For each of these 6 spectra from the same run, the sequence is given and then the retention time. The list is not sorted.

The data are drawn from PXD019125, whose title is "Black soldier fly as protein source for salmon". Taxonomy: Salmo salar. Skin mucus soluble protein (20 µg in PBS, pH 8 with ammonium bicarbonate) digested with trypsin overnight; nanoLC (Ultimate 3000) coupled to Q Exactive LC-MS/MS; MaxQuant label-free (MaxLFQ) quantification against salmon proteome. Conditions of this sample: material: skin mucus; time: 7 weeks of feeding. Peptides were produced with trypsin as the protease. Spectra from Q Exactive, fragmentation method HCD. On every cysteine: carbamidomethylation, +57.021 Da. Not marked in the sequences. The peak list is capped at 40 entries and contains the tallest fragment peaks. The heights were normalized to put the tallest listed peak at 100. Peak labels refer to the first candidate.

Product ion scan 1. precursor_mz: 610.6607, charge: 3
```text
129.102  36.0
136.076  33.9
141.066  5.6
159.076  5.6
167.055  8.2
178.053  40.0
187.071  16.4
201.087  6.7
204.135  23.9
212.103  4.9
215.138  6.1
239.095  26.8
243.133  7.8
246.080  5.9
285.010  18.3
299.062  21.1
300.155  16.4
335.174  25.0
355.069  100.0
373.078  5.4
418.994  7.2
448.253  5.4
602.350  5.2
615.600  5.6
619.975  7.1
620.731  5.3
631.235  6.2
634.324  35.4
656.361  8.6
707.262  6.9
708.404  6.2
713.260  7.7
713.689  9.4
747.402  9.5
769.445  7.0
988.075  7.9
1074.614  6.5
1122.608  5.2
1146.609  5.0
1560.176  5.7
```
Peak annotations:
m/z 204.135: y2 +GK
m/z 335.174: y3 +M
m/z 448.253: y4 +I
m/z 634.324: y6 +GE
m/z 747.402: y7 +L
m/z 187.071: b2 +GE
m/z 300.155: b3 +L
m/z 656.361: b6 +KDL
m/z 769.445: b7 +L
m/z 129.102: y1-H2O
m/z 159.076: a2
Top hit: GELKDLLNAELGEIMGK
Assignment confidence: near certain, 99%
Eluted at 58.9 min

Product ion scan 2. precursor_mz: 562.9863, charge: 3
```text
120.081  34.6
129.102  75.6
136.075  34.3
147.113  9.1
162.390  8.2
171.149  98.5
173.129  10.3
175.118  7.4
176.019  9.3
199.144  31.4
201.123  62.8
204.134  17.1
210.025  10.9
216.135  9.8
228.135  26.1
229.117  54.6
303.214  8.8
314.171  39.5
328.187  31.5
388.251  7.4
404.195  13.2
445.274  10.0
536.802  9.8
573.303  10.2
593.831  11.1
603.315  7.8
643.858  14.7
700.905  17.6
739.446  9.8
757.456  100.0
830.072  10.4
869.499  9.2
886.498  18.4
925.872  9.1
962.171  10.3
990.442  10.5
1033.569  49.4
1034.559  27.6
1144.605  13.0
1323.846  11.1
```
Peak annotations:
m/z 147.113: y1 +K
m/z 204.134: y2 +G
m/z 388.251: y4 +AI
m/z 445.274: y5 +G
m/z 757.456: y8 +PSK
m/z 886.498: y9 +E
m/z 1033.569: y10 +F
m/z 199.144: b2 +VV
m/z 314.171: b3 +D
m/z 129.102: y1-H2O
m/z 739.446: y8-H2O
m/z 1144.605: y11-NH3
m/z 171.149: a2
m/z 201.123: internal DI-CO
m/z 216.135: internal SK
m/z 228.135: internal VQ
m/z 229.117: internal DI
m/z 328.187: internal VDI
m/z 120.081: immonium F
Top hit: VVDIVQFEPSKGAIGK
Assignment confidence: near certain, 99%
Eluted at 35.4 min

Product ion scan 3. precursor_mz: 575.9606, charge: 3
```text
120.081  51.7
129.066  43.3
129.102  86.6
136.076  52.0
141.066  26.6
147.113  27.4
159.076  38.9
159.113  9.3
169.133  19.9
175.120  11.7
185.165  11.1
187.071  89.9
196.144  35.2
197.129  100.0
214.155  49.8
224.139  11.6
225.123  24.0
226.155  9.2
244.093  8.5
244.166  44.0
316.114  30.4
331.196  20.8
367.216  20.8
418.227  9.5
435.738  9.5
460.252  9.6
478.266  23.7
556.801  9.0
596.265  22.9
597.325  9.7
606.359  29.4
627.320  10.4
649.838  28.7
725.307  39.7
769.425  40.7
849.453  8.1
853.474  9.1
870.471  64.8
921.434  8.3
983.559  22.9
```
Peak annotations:
m/z 147.113: y1 +K
m/z 244.166: y2 +P
m/z 331.196: y3 +S
m/z 478.266: y4 +F
m/z 606.359: y5 +K
m/z 769.425: y6 +Y
m/z 870.471: y7 +T
m/z 435.738: y7^2
m/z 983.559: y8 +I
m/z 556.801: y9^2 +E
m/z 649.838: y11^2 +GE
m/z 129.102: y1-H2O
m/z 226.155: y2-H2O
m/z 460.252: y4-H2O
m/z 224.139: b2-H2O
m/z 225.123: b2-NH3
m/z 596.265: b6-H2O
m/z 725.307: b7-H2O
m/z 214.155: a2
m/z 159.076: internal GE-CO
m/z 187.071: internal GE
m/z 244.093: internal GEG
m/z 316.114: internal EGE
m/z 120.081: immonium F
m/z 136.076: immonium Y
Top hit: QIGEGEEITYKFSPK
Assignment confidence: near certain, 99%
Eluted at 30.4 min

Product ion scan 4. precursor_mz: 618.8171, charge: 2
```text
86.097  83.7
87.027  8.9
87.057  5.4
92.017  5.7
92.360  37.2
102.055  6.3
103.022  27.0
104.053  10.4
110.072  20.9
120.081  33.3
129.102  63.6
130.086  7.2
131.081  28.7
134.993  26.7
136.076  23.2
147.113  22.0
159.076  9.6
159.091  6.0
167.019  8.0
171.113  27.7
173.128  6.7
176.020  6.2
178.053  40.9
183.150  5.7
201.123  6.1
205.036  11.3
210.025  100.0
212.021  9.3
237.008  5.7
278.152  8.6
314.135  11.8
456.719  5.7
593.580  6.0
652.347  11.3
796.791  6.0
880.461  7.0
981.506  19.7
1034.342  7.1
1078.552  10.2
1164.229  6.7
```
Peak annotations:
m/z 147.113: y1 +K
m/z 278.152: y2 +M
m/z 652.347: y5 +FNI
m/z 880.461: y7 +DL
m/z 981.506: y8 +T
m/z 1078.552: y9 +P
m/z 159.076: b2 +SA
m/z 129.102: y1-H2O
m/z 130.086: y1-NH3
m/z 131.081: a2
m/z 314.135: internal PTD
m/z 86.097: immonium L/I
m/z 87.057: immonium N
m/z 104.053: immonium M
m/z 120.081: immonium F
Top hit: SAPTDLFNIMK
Assignment confidence: near certain, 99%
Eluted at 49.3 min

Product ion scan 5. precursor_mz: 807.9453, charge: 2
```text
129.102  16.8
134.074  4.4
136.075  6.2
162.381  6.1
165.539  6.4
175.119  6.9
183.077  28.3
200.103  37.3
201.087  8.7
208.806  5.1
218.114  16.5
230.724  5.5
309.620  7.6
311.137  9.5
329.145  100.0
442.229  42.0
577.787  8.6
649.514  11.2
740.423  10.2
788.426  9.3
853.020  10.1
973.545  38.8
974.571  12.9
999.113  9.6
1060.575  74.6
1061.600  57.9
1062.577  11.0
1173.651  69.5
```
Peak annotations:
m/z 175.119: y1 +R
m/z 788.426: y7
m/z 973.545: y9 +GK
m/z 1060.575: y10 +S
m/z 1173.651: y11 +I
m/z 201.087: b2 +(ac)-SA
m/z 329.145: b3 +Q
m/z 442.229: b4 +I
m/z 183.077: b2-H2O
m/z 311.137: b3-H2O
m/z 200.103: internal AQ
Top hit: (ac)-SAQIISGKEVSAQVR
Assignment confidence: near certain, 99%
Eluted at 31.4 min

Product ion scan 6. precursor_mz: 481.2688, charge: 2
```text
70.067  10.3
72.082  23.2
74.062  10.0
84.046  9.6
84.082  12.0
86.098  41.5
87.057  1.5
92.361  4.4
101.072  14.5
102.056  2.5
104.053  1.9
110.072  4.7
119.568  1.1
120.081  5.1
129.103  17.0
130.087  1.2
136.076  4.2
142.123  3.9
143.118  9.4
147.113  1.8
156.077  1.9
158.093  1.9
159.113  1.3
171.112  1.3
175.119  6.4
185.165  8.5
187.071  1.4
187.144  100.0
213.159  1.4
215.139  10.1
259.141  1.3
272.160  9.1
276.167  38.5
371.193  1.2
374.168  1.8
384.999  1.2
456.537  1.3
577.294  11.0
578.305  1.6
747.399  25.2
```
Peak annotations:
m/z 175.119: y1 +R
m/z 276.167: y2 +T
m/z 577.294: y5 +SVD
m/z 747.399: y7 +GI
m/z 215.139: b2 +TI
m/z 272.160: b3 +G
m/z 158.093: y1-NH3
m/z 259.141: y2-NH3
m/z 374.168: y3-NH3
m/z 187.144: a2
m/z 143.118: internal IG-CO
m/z 171.112: internal IG
m/z 72.082: immonium V
m/z 86.098: immonium L/I
Top hit: TIGISVDTR
Assignment confidence: near certain, 98%
Eluted at 26.8 min